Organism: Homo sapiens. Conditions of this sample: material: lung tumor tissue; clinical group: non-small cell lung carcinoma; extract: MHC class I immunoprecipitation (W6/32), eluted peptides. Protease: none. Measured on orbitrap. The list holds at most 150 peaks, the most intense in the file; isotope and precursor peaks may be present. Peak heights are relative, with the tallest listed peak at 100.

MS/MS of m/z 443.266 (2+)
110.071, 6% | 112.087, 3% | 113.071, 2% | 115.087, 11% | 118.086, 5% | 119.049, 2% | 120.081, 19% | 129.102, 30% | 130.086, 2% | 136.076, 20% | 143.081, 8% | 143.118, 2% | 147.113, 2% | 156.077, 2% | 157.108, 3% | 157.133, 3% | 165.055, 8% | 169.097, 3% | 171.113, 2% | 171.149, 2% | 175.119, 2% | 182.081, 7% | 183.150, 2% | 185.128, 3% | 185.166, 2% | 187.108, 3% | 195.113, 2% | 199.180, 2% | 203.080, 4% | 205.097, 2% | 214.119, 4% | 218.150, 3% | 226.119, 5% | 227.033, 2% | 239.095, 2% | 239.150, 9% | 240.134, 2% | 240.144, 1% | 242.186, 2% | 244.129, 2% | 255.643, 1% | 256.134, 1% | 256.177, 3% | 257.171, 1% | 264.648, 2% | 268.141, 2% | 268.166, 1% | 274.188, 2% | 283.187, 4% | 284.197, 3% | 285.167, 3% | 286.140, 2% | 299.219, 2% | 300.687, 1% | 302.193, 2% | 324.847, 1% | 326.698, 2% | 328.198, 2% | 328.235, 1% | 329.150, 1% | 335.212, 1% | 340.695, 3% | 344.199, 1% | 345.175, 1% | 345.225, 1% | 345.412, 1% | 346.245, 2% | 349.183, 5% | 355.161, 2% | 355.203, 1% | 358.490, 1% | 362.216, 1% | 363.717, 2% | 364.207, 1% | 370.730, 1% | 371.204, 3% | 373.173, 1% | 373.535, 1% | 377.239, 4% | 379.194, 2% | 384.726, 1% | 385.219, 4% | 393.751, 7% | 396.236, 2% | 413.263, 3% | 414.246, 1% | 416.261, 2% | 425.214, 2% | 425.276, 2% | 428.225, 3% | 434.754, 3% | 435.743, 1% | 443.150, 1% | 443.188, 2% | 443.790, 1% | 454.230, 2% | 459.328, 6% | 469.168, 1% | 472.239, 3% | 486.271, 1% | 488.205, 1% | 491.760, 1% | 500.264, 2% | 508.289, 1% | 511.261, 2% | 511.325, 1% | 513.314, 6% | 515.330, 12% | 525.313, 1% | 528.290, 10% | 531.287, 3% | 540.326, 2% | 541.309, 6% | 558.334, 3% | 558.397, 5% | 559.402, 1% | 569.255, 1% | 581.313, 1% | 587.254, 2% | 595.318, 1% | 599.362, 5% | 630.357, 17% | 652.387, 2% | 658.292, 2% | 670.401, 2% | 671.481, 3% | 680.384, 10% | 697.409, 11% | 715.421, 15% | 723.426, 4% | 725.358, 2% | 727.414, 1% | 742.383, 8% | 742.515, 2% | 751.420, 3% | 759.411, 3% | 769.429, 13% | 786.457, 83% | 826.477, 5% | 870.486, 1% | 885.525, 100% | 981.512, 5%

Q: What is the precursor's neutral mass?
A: It comes to 884.517 Da, via (m/z − 1.00728) × 2.

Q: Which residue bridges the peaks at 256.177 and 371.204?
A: The match is aspartate (D): gap 115.027, residue mass 115.027.

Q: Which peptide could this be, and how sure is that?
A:
1) VRDGLRAV: near certain

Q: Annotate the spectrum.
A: 885.525 = parent | 786.457 = y(7) | 630.357 = y(6) | 769.429 = y(7)-NH3 | 515.330 = y(5) | 697.409 = b(6) | 680.384 = b(6)-NH3 | 239.150 = b(2)-NH3 | 541.309 = b(5) | 513.314 = a(5) | 118.086 = y(1) | 385.219 = y(7)-NH3 2+ | 340.695 = b(6)-NH3 2+ | 751.420 = b(7)-NH3 | 428.225 = b(4) | 256.177 = b(2) | 371.204 = b(3) | 112.087 = R-NH3 immonium | 434.754 = parent-NH3 2+ | 328.198 = y(3)-NH3 | 171.113 = y(2)-H2O | 286.140 = int DGL | 384.726 = b(7) 2+ | 345.225 = y(3)

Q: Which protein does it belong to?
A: T-complex protein 1 subunit zeta (CCT6A, P40227), residues 391 to 398.

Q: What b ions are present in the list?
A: b2, b3, b4, b5, b6 and b7.

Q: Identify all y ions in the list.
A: y1, y3, y5, y6 and y7.

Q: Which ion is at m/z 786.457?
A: Ion y(7) is the peak at m/z 786.457: the last 7 residues (RDGLRAV), charge 1+.